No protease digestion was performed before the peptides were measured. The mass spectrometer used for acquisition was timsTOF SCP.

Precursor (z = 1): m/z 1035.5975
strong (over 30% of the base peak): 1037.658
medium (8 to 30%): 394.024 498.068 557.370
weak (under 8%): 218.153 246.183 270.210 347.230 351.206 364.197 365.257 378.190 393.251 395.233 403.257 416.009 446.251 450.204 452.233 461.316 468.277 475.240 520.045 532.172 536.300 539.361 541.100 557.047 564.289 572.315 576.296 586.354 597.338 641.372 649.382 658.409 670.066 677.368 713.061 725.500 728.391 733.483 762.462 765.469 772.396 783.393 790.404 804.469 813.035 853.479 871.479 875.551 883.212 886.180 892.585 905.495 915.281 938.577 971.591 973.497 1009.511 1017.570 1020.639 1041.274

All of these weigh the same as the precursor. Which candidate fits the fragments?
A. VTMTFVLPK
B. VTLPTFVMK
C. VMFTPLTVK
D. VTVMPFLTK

C, i.e. VMFTPLTVK.

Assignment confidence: secure, 99%
What each peak is:
| m/z | ion |
|---|---|
| 246.18 | y2 |
| 347.23 | y3 |
| 557.37 | y5 |
| 658.41 | y6 |
| 378.19 | b3 |
| 576.30 | b5 |
| 790.40 | b7 |
| 539.36 | y5-H2O |
| 641.37 | y6-NH3 |
| 772.40 | b7-H2O |
| 871.48 | b8-H2O |
| 1017.57 | precursor-H2O |